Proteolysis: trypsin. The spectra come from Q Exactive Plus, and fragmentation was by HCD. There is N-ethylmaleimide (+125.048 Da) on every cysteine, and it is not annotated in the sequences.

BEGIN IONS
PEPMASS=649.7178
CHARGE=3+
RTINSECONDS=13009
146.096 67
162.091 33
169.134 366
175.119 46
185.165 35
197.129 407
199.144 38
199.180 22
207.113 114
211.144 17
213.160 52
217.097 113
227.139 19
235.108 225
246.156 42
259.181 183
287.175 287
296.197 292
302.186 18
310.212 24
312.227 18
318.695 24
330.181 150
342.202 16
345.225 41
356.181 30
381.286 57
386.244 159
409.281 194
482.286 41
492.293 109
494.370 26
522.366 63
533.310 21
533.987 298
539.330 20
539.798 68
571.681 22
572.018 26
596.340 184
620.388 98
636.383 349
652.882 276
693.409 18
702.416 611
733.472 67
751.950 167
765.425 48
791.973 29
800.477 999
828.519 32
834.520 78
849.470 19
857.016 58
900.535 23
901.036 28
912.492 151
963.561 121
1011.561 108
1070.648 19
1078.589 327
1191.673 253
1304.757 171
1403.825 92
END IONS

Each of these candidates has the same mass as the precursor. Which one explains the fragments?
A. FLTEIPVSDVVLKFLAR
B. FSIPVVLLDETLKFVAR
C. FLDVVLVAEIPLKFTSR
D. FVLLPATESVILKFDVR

B: FSIPVVLLDETLKFVAR. The b and y ion matches total 3 for A, 22 for B, 2 for C and 2 for D.

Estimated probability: 99%
Peak labels:
800.477,y14^2
702.416,y12^2
197.129,internal PV
169.134,internal PV-28
1078.589,y9
533.987,y14^3
296.197,internal PVV
652.882,y11^2
1191.673,y10
235.108,b2
409.281,internal IPVV
596.340,y10^2
1304.757,y11
751.950,y13^2
330.181,b3-18
963.561,y8
207.113,a2
217.097,b2-18
492.293,y4
620.388,y5
1403.825,y12
834.520,y7
539.798,y9^2
733.472,y6
522.366,internal PVVLL
857.016,y15^2
213.160,internal VL
175.119,y1
246.156,y2
482.286,y8^2
345.225,y3
199.144,internal VV
185.165,internal VL-28
901.036,y16^2 isotope
572.018,y15^3 isotope
310.212,internal IPV
900.535,y16^2
571.681,y15^3
302.186,y5-17^2
693.409,y12-18^2
312.227,internal VVL
211.144,internal IP
342.202,internal LLD